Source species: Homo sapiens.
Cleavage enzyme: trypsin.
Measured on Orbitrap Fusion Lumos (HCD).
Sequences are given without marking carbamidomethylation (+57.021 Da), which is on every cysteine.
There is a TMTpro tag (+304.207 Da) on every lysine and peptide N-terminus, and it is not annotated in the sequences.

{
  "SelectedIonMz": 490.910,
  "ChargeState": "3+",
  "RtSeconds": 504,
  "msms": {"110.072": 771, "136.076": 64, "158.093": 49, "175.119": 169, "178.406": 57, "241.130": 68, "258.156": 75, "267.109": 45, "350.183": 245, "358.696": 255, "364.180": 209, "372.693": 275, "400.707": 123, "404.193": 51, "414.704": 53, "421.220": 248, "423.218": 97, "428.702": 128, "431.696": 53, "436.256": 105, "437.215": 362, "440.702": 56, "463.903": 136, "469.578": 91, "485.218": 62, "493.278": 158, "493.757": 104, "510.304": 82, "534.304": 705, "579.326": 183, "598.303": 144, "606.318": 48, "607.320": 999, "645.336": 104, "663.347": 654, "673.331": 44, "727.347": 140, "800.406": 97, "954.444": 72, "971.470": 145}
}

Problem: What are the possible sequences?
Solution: MGNHELYM[Oxidation]R (confidence 0.99)

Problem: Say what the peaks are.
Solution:
- 110.072: imm(H)
- 136.076: imm(Y)
- 158.093: y(1)-NH3
- 175.119: y(1)
- 258.156: y(2)-CH4SO
- 267.109: int. HE
- 364.180: y(5)++
- 372.693: b(4)++
- 421.220: y(3)-CH4SO
- 428.702: b(5)-NH3++
- 436.256: b(1)
- 437.215: b(5)++
- 469.578: precursor-CH4SO+++
- 485.218: y(3)
- 493.278: b(2)
- 493.757: b(6)++
- 534.304: y(4)-CH4SO
- 579.326: a(3)
- 598.303: y(4)
- 607.320: b(3)
- 663.347: y(5)-CH4SO
- 727.347: y(5)
- 800.406: y(6)-CH4SO
- 971.470: y(8)-CH4SO

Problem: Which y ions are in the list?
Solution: y1, y3, y4 and y5.